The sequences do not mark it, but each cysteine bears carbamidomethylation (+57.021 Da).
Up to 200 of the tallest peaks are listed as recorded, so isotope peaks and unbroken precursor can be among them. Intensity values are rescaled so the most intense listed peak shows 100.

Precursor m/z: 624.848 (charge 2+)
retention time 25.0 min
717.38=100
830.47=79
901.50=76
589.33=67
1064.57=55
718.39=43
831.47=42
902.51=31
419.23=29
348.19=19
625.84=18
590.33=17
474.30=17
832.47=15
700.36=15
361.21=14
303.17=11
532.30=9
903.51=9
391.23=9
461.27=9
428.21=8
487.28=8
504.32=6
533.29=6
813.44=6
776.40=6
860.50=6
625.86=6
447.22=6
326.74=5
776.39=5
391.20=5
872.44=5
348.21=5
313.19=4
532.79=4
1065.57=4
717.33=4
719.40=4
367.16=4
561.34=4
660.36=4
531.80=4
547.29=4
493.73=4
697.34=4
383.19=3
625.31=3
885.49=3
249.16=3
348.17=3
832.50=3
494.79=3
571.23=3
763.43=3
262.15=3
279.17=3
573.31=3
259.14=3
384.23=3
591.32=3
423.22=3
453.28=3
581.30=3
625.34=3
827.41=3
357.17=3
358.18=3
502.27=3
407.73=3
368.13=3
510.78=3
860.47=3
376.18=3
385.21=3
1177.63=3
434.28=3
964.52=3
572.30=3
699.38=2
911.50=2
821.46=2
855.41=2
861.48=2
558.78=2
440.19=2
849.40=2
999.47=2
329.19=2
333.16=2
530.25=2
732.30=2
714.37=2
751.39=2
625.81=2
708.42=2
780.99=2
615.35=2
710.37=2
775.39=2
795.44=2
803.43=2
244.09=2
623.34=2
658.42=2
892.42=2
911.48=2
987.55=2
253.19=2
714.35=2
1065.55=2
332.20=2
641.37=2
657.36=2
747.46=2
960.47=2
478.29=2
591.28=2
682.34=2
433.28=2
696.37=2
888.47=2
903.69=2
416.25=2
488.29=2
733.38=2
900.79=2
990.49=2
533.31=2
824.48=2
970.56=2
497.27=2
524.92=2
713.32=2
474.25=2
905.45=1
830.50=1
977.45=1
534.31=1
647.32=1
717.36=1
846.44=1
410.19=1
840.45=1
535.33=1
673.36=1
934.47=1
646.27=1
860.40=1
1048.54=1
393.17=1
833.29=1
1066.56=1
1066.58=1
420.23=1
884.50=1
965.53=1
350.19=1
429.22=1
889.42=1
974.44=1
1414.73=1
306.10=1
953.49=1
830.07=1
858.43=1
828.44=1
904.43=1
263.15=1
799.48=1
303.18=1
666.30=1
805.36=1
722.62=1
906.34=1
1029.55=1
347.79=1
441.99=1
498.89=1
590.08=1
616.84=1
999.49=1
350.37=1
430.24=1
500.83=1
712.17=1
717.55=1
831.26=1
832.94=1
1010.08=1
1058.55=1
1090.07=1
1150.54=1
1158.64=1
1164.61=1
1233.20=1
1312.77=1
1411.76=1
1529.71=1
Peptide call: ALYALQDIVSR, 99%
Formula: C56H93N15O17 | Monoisotopic mass: 1247.6874 Da | Explained intensity: 66% | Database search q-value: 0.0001 | Protein match: Pericentriolar material 1 protein (PCM1, Q15154) | Measured neutral mass: 1247.681 Da | Order not fixed by the main ion series: S10-R11
Matched peaks:
mz,ion
262.15,y2
361.21,y3
474.30,y4
589.33,y5
717.38,y6
830.47,y7
901.50,y8
1064.57,y9
532.79,y9^2
1177.63,y10
348.19,b3
419.23,b4
532.30,b5
660.36,b6
775.39,b7
888.47,b8
987.55,b9
572.30,y5-NH3
699.38,y6-H2O
700.36,y6-NH3
350.19,y6-H2O^2
813.44,y7-NH3
391.23,a4
244.09,int QD
357.17,int LQD
428.21,int ALQD
461.27,int LYAL
263.15,y2 M+1
420.23,b4 M+1
533.31,b5 M+1
590.33,y5 M+1
718.39,y6 M+1
831.47,y7 M+1
832.47,y7 M+2
902.51,y8 M+1
903.51,y8 M+2
1065.57,y9 M+1
1066.58,y9 M+2

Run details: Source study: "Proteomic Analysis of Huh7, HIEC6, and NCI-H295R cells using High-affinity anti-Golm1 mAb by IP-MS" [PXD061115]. Sample origin: Homo sapiens. Digest: trypsin. The instrument in this experiment was Bruker Daltonics timsTOF series.